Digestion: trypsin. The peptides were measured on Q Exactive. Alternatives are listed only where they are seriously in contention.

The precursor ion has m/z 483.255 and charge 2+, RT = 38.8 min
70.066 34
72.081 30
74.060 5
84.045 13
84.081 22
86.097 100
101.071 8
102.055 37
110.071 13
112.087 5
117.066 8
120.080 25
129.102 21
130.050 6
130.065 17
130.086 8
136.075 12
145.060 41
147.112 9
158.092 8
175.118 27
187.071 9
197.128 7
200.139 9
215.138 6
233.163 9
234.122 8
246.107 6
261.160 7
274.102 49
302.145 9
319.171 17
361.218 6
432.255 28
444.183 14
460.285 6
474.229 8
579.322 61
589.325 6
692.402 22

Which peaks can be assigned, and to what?
175.118	y1
319.171	y3
432.255	y4
579.322	y5
692.402	y6
145.060	b2
274.102	b3
158.092	y1-17
302.145	y3-17
117.066	a2
246.107	a3
187.071	GE internal
233.163	IF-28 internal
261.160	IF internal
84.045	imm. E-18
86.097	imm. L/I
102.055	imm. E
112.087	imm. R-17
120.080	imm. F

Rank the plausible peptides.
SGEIFLSGR (almost certain, 99%)

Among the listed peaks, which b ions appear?
b2 and b3.

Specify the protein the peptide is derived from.
Spermidine/putrescine import ATP-binding protein PotA (potA, A0A0K2G9S3), residues 84 to 92.

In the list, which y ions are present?
y1, y3, y4, y5 and y6.

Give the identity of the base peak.
The peak at m/z 86.097 comes from imm. L/I, that is, the immonium ion of leucine or isoleucine.